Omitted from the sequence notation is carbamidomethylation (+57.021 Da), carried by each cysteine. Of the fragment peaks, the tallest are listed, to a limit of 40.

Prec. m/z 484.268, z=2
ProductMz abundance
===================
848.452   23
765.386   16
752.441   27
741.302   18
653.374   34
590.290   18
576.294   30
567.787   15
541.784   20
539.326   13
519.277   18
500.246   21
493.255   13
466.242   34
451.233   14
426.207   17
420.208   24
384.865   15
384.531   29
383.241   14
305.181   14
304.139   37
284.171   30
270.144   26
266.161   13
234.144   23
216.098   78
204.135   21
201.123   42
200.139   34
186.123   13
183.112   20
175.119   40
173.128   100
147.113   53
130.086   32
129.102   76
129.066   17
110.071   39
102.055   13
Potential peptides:
- TNVNAALHK | high
PTMs: none
Formula: C41H70N14O13
Calculated monoisotopic mass: 966.5247 Da
Explained intensity: 37%
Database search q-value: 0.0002
Source protein: Acyl-CoA dehydrogenase family member 11 (AXG93_1543s1150, A0A176VXF5)
Location: 595-603
Protein's organism: Marchantia polymorpha
Fragment ions: y1 147.113, y2 284.171, y5 539.326, y6 653.374, y7 752.441, b2 216.098, b5 500.246, y1-H2O 129.102, y1-NH3 130.086, y2-H2O 266.161, imm H 110.071

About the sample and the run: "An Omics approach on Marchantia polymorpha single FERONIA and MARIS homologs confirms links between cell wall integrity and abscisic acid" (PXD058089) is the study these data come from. Origin (species): Marchantia polymorpha. The sample: run type: fraction series; material: thallus with rhizoids; pooled conditions: Tak-1, Tak-2, Mpfer-1, Mpmri-1; extract: strong cation exchange fractionation; fraction: SCX fraction 6. Enzymatic digestion was performed using trypsin. Instrument: Q Exactive Plus, HCD.